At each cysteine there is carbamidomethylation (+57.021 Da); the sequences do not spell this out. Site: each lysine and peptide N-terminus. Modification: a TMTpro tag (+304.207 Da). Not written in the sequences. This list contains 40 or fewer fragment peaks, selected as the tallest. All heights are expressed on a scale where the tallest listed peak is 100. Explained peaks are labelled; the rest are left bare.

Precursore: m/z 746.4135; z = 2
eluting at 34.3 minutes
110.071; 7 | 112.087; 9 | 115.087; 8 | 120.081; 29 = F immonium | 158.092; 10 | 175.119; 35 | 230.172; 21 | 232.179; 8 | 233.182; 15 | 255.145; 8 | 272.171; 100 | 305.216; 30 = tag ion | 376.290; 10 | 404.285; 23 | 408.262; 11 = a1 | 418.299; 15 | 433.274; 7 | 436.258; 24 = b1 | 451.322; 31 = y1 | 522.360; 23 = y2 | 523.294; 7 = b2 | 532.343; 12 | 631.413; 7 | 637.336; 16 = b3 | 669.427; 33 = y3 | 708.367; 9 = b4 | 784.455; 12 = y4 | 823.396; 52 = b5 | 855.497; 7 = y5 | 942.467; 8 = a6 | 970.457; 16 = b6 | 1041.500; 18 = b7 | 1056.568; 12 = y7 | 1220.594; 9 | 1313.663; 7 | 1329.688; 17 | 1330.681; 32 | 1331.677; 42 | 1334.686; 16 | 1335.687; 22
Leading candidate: MSNADFAK (high)
Modified residues: only the fixed ones
Formula: C53[13C]14H108N12[15N]4O19S
Monoisotopic mass: 1490.8048 Da
Error: +5.1 ppm
Explained intensity: 44%
Cleavages seen: 7 of 7
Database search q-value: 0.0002
Organism: Homo sapiens
Precursor neutral mass: 1490.812 Da

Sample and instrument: Sample origin: Homo sapiens. The sample: material: cells. enzyme=trypsin. Precursors were fragmented using HCD.